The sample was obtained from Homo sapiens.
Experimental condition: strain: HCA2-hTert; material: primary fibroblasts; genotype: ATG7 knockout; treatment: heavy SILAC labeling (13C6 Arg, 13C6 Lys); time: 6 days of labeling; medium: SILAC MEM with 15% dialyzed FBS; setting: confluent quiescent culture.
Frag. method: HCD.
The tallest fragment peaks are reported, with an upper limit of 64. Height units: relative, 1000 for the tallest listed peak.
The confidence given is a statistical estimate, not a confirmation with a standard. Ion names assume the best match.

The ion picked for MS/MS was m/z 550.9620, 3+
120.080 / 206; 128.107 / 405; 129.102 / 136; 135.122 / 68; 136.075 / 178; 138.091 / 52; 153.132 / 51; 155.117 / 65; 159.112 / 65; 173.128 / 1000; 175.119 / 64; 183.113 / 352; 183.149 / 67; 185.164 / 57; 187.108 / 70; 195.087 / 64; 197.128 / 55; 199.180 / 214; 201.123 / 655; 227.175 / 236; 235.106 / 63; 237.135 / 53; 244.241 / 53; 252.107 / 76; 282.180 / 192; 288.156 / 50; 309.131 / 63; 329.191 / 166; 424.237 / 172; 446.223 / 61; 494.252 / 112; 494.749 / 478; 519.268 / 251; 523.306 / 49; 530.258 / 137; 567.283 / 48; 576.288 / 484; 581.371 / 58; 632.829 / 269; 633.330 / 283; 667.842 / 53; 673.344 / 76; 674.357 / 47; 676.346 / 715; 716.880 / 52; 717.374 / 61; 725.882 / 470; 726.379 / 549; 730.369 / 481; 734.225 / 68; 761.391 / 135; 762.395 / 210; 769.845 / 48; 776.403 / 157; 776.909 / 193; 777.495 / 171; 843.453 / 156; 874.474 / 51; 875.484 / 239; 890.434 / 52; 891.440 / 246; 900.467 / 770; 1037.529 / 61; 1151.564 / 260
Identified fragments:
159.112 → int(VS-CO)
173.128 → a2
175.119 → y1
183.113 → b2-H2O
187.108 → int(VS)
195.087 → int(GH)
201.123 → b2
252.107 → int(GGH)
282.180 → b3-H2O
288.156 → int(TVS)
309.131 → int(GGHG)
329.191 → y3
519.268 → y10^2
576.288 → y12^2
632.829 → y13^2
633.330 → y13^2+i
667.842 → y14-NH3^2
673.344 → y6
676.346 → y14^2
716.880 → y15-H2O^2
717.374 → y15-NH3^2
725.882 → y15^2
726.379 → y15^2+i
730.369 → y7
776.403 → y16^2
776.909 → y16^2+i
843.453 → y8
900.467 → y9
1037.529 → y10
1151.564 → y12
ID: VTVSIGGHGLGAC[Carbamidomethyl]LGPR
Confidence: confident
Error: -1.8 ppm | Share of listed intensity explained: 65% | Cleavages seen: 12 of 16 | Protein match: Filamin-C (FLNC, Q14315) | Location: 1641-1657 | Taxon: Homo sapiens | Neutral mass: 1649.864 Da